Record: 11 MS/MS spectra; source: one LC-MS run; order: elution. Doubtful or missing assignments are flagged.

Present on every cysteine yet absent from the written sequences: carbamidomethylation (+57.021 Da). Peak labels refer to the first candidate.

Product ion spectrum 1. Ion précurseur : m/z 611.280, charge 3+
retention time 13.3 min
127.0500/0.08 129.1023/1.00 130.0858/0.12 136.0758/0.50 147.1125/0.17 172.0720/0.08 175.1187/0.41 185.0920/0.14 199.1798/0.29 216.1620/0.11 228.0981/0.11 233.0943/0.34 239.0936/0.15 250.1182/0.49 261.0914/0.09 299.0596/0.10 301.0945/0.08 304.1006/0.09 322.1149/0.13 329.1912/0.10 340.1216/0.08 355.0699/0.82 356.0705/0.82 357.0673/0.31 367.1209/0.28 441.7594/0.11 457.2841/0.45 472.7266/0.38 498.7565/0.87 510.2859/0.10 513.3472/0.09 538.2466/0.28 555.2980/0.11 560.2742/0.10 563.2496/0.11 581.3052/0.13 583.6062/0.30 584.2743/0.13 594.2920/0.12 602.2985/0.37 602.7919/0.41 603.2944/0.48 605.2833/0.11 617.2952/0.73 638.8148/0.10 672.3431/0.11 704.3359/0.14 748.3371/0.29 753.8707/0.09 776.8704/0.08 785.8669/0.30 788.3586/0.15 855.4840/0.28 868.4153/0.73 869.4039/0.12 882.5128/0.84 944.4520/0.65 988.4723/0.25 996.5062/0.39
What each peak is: 147.1125 (y1), 457.2841 (y4), 581.3052 (y10++), 638.8148 (y11++), 704.3359 (y12++), 785.8669 (y13++), 261.0914 (b2), 129.1023 (y1-H2O), 130.0858 (y1-NH3), 753.8707 (y13-CH4SO++), 776.8704 (y13-H2O++), 233.0943 (a2), 136.0758 (imm. Y)
Possible identities:
* EMYMDKDGEM(ox)KPGRK as its M+1 isotope: 0.90
Mods: oxidation on M10

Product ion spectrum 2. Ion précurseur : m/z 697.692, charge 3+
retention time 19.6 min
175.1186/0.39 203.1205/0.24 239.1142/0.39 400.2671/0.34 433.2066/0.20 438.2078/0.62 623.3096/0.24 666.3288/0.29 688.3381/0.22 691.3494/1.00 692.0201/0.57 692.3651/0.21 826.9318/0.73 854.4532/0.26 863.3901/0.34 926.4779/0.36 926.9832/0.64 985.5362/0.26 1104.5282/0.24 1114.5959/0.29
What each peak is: 175.1186 (y1), 400.2671 (y3), 985.5362 (y8), 1114.5959 (y9), 826.9318 (y14++), 926.4779 (y17++), 239.1142 (b2), 438.2078 (b5), 863.3901 (b9), 691.3494 (precursor-H2O+++), 926.9832 (y17++ isotope)
Possible identities:
* HTGAAPQAELEAEEQKPKR as its M+1 isotope: 0.90
Mods: none

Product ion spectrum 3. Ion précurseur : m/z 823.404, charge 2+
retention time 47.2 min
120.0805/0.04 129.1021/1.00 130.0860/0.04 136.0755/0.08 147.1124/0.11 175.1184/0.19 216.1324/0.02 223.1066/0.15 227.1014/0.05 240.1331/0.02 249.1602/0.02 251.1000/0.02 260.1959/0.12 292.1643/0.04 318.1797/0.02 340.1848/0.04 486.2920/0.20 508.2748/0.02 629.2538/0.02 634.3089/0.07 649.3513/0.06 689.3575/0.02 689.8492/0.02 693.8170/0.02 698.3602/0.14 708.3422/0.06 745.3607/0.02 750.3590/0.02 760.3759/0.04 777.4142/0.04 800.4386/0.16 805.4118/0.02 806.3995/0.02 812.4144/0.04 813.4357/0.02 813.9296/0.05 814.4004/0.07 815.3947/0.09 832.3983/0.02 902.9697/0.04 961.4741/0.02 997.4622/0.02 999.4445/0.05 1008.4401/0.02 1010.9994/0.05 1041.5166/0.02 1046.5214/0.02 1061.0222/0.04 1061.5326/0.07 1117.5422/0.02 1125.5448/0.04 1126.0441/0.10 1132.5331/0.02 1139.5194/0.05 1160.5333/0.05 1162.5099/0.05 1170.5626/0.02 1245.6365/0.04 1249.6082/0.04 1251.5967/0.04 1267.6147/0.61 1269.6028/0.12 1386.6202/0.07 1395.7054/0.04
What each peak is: 147.1124 (y1), 260.1959 (y2), 486.2920 (y4), 649.3513 (y5), 777.4142 (y6), 1041.5166 (y8), 1170.5626 (y9), 1267.6147 (y10), 634.3089 (y10++), 1395.7054 (y11), 698.3602 (y11++), 251.1000 (b2), 997.4622 (b8), 1160.5333 (b9), 1386.6202 (b11), 693.8170 (b11++), 750.3590 (b12++), 129.1021 (y1-H2O), 130.0860 (y1-NH3), 760.3759 (y6-NH3), 1249.6082 (y10-H2O), 689.3575 (y11-H2O++), 689.8492 (y11-NH3++), 223.1066 (a2), 1132.5331 (a9), 814.4004 (precursor-H2O++), 227.1014 (PE internal), 292.1643 (YK internal), 340.1848 (PEL internal), 136.0755 (imm. Y)
Possible identities:
* SYKPEEIQYPELK with a sodium ion in place of a proton (+21.982 Da) (unlocalised): 0.90

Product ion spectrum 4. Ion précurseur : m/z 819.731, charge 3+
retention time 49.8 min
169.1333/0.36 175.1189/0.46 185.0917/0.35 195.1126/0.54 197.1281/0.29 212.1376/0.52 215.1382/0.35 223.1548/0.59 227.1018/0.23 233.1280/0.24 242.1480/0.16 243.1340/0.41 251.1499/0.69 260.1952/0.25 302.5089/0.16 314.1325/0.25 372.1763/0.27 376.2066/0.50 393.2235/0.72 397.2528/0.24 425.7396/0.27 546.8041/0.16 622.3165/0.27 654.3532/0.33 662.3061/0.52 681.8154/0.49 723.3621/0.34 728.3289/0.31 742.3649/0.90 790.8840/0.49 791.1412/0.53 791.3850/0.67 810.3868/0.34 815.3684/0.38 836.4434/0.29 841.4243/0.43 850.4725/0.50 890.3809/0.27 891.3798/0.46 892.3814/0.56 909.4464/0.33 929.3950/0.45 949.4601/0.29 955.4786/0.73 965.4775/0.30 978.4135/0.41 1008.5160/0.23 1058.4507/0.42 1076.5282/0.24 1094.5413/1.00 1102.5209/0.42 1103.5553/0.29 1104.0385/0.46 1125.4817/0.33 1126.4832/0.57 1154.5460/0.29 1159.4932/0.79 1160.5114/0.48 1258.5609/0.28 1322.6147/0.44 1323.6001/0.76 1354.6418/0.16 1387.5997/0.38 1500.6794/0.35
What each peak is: 260.1952 (y2), 397.2528 (y3), 742.3649 (y6), 841.4243 (y7), 955.4786 (y8), 1102.5209 (y9), 681.8154 (y11++), 243.1340 (b2), 372.1763 (b3), 622.3165 (b5), 723.3621 (b6), 836.4434 (b7), 965.4775 (b8), 1094.5413 (b9), 1354.6418 (b11), 1076.5282 (b9-H2O), 215.1382 (a2)
Possible identities:
* LEEIHTLEEPYM(ox)NVNCAHLK as its M+1 isotope: 0.98
Mods: oxidation on M12

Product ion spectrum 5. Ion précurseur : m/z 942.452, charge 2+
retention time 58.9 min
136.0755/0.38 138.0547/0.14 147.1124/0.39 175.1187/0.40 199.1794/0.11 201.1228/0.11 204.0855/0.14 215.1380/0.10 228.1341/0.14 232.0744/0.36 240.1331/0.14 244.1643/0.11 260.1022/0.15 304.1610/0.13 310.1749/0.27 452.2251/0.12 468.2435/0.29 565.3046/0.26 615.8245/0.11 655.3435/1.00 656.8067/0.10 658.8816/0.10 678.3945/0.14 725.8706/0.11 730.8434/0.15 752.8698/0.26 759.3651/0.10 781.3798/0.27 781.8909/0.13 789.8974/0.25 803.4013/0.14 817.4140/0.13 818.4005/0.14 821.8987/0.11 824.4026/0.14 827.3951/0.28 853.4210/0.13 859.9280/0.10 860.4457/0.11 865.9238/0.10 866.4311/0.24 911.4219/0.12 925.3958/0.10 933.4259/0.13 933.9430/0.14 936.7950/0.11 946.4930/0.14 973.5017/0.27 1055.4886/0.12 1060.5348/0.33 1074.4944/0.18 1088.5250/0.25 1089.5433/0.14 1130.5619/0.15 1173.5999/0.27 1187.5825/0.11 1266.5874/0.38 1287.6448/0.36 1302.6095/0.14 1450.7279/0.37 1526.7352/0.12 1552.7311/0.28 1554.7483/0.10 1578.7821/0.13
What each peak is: 147.1124 (y1), 310.1749 (y2), 827.3951 (y7), 1266.5874 (y11), 232.0744 (b2), 1055.4886 (b10), 136.0755 (imm. Y)
Possible identities:
* ACVPSTPNVEPDASFYK as its M+2 isotope: 0.30

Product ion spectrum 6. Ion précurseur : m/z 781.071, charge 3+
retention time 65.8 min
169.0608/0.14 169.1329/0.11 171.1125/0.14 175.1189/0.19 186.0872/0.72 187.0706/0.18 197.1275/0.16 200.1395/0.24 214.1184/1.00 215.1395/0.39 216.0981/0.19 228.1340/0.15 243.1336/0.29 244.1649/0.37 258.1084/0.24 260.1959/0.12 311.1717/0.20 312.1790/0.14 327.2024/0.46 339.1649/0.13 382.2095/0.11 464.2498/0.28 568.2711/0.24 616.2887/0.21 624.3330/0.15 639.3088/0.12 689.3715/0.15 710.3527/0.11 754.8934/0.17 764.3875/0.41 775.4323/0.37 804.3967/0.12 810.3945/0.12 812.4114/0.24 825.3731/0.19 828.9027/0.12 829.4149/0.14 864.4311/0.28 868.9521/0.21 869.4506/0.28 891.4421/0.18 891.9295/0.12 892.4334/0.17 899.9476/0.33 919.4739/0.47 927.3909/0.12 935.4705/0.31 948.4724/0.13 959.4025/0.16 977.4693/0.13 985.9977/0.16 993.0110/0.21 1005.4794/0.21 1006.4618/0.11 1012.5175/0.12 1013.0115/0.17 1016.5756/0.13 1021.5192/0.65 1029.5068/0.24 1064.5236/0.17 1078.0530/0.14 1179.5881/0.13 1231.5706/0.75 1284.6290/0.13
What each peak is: 260.1959 (y2), 754.8934 (y13++), 812.4114 (y14++), 868.9521 (y15++), 919.4739 (y16++), 993.0110 (y17++), 1021.5192 (y18++), 1078.0530 (y19++), 186.0872 (b2), 1012.5175 (y18-H2O++), 1013.0115 (y18-NH3++), 169.0608 (b2-NH3), 339.1649 (b4-NH3), 869.4506 (y15++ isotope)
Possible identities:
* ANLGFTLDVNHLADRNEAELK as its M+1 isotope: 0.90
Mods: none

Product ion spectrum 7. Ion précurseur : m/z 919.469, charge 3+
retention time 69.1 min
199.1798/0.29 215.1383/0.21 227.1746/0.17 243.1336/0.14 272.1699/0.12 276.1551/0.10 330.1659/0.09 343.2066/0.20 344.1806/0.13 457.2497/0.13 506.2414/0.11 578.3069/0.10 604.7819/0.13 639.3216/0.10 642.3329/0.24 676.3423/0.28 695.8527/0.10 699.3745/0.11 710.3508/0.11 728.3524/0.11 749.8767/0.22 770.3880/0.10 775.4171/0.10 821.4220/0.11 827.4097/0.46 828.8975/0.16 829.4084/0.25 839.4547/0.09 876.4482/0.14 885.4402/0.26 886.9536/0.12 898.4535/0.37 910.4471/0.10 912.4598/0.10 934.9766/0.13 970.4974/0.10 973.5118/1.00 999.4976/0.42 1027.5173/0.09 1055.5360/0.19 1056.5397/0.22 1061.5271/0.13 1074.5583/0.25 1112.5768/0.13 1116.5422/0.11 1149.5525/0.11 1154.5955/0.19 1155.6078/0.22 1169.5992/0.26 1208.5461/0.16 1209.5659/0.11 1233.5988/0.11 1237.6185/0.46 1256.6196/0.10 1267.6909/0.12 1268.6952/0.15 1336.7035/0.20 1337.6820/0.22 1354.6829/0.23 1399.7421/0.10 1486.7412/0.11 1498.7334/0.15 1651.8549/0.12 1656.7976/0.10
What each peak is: 276.1551 (y2), 1116.5422 (y9), 1498.7334 (y13), 1656.7976 (y15), 828.8975 (y15++), 885.4402 (y16++), 934.9766 (y17++), 970.4974 (y18++), 1027.5173 (y19++), 1149.5525 (y21++), 243.1336 (b2), 344.1806 (b3), 215.1383 (a2), 330.1659 (TLD internal)
Possible identities:
* LETLDENAVIGTPGLDRPGTWQDEK as its M+2 isotope: 0.90
Mods: none

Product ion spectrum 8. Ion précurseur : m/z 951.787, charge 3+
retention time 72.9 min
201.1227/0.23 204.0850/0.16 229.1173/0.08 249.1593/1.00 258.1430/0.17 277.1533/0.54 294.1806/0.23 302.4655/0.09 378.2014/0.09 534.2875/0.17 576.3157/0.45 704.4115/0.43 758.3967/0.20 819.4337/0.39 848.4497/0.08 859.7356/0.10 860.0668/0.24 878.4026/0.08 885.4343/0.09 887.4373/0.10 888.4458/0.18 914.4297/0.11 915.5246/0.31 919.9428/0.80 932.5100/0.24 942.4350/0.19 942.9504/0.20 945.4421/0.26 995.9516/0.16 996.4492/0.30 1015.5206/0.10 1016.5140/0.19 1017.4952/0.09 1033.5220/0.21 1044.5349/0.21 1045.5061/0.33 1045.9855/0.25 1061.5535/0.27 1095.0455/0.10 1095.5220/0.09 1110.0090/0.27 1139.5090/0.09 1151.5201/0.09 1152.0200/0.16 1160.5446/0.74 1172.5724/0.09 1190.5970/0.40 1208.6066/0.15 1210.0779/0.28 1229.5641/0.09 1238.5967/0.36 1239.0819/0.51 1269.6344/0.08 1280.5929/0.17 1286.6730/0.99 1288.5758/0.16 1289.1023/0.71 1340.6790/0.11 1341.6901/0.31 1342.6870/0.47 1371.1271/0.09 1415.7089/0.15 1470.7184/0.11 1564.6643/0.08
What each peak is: 294.1806 (y2), 576.3157 (y6), 704.4115 (y7), 819.4337 (y8), 932.5100 (y9), 1061.5535 (y10), 1190.5970 (y11), 945.4421 (y17++), 995.9516 (y18++), 1045.5061 (y19++), 1110.0090 (y20++), 1160.5446 (y21++), 1210.0779 (y22++), 1238.5967 (y23++), 1289.1023 (y24++), 859.7356 (y24+++), 277.1533 (b2), 378.2014 (b3), 534.2875 (b5), 1564.6643 (b14), 1139.5090 (b20++), 1280.5929 (b24++), 1044.5349 (y10-NH3), 1172.5724 (y11-H2O), 1151.5201 (y21-H2O++), 1152.0200 (y21-NH3++), 1229.5641 (y23-H2O++), 249.1593 (a2), 201.1227 (VT internal), 229.1173 (EV internal), 258.1430 (TGV internal), 860.0668 (y24+++ isotope), 996.4492 (y18++ isotope)
Possible identities:
* LYTGVTEVTGDEYNVEELDKGPGAFK with a sodium ion in place of a proton (+21.982 Da); the site is not settled: 0.90

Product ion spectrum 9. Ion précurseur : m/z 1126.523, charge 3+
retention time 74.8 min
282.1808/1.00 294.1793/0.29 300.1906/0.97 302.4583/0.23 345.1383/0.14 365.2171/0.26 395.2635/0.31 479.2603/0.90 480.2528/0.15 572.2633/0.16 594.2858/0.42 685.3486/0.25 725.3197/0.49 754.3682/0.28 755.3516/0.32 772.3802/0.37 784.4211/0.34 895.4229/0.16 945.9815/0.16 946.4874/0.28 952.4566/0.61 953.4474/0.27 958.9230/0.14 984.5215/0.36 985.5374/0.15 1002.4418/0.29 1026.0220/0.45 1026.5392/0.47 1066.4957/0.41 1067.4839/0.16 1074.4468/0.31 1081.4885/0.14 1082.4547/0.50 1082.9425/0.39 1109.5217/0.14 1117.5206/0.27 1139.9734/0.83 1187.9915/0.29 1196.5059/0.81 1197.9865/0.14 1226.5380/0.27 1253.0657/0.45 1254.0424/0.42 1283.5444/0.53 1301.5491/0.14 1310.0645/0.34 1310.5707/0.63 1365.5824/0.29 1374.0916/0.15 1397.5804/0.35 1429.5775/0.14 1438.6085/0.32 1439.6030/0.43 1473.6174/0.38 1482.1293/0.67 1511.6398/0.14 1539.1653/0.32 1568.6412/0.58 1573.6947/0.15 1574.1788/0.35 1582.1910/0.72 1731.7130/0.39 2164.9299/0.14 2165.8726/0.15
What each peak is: 294.1793 (y2), 365.2171 (y3), 479.2603 (y4), 594.2858 (y5), 725.3197 (y6), 895.4229 (y8), 952.4566 (y9), 1066.4957 (y10), 1226.5380 (y11), 1283.5444 (y12), 1397.5804 (y13), 1511.6398 (y14), 1568.6412 (y15), 1731.7130 (y16), 958.9230 (y18++), 1002.4418 (y19++), 1082.4547 (y20++), 1139.9734 (y21++), 1196.5059 (y22++), 1253.0657 (y23++), 1310.0645 (y24++), 1374.0916 (y25++), 1438.6085 (y26++), 1482.1293 (y27++), 1582.1910 (y29++), 300.1906 (b3), 984.5215 (b9), 1187.9915 (y22-NH3++), 1301.5491 (y24-NH3++), 1365.5824 (y25-NH3++), 1473.6174 (y27-NH3++), 1573.6947 (y29-NH3++), 282.1808 (b3-H2O), 395.2635 (b4-H2O), 345.1383 (SEQ internal), 1310.5707 (y24++ isotope)
Possible identities:
* LVSLSEQNLIDCSGKYGNNGCNGGLMDNAFK as its M+2 isotope: 0.99
Mods: only the fixed ones

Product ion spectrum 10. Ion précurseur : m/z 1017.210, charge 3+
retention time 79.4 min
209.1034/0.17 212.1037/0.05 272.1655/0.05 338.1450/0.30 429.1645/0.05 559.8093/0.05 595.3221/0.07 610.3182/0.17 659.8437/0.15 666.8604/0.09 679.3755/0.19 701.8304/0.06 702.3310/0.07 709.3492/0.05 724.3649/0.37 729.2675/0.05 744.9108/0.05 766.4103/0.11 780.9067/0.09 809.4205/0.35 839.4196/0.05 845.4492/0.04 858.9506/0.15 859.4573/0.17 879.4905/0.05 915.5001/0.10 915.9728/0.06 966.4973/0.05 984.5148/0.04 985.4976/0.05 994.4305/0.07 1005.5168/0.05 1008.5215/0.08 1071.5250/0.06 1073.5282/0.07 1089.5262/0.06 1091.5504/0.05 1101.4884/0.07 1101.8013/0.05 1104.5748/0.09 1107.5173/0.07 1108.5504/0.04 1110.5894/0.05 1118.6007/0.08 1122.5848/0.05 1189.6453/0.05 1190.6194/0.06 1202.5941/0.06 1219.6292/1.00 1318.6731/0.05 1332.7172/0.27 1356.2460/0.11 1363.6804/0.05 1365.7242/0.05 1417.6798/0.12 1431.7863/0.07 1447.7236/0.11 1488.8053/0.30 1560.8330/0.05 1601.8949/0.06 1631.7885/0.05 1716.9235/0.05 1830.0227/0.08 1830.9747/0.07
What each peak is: 679.3755 (y6), 766.4103 (y7), 879.4905 (y8), 1008.5215 (y9), 1122.5848 (y10), 1219.6292 (y11), 610.3182 (y11++), 1332.7172 (y12), 666.8604 (y12++), 1431.7863 (y13), 1488.8053 (y14), 744.9108 (y14++), 1601.8949 (y15), 1356.2460 (y25++), 209.1034 (b2), 338.1450 (b3), 1005.5168 (b9), 1118.6007 (b10), 559.8093 (b10++), 1189.6453 (b11), 595.3221 (b11++), 1318.6731 (b12), 659.8437 (b12++), 1447.7236 (b13), 724.3649 (b13++), 780.9067 (b14++), 809.4205 (b15++), 858.9506 (b16++), 915.5001 (b17++), 1104.5748 (y10-H2O), 1202.5941 (y11-NH3), 212.1037 (PN internal), 859.4573 (b16++ isotope)
Possible identities:
* AHEPKPITMIAEEIGVLPNELSPYGSKK as its M+1 isotope: 0.99
Mods: none

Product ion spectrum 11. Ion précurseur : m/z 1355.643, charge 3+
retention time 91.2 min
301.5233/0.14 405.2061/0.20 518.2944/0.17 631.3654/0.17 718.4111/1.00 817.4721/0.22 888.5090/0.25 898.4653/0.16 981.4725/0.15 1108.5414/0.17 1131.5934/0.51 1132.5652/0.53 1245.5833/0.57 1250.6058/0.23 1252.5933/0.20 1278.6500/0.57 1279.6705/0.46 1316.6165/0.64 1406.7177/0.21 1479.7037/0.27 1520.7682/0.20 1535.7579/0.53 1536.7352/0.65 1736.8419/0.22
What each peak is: 405.2061 (y3), 518.2944 (y4), 631.3654 (y5), 718.4111 (y6), 817.4721 (y7), 888.5090 (y8), 1131.5934 (y10), 1278.6500 (y11), 1406.7177 (y12), 1535.7579 (y13), 1245.5833 (b11), 1316.6165 (b12), 1479.7037 (b13), 1736.8419 (b16)
Possible identities:
* TMAETHYQLGLAYSLGNEFDSSIEQFNEAVSLLETR as its M+1 isotope: 0.50
* TMAETHYQLGLAYSLGN(deam)EFDSSIEQFNEAVSLLETR: 0.40

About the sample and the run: Sample origin: Nasonia vitripennis. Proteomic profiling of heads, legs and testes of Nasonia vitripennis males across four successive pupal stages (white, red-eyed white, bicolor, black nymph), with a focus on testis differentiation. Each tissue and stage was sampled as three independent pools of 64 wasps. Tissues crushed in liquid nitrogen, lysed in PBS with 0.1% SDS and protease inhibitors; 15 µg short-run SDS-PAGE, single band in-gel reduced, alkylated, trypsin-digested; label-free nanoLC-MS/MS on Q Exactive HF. Protein digestion was performed with trypsin. MS used: Q Exactive HF.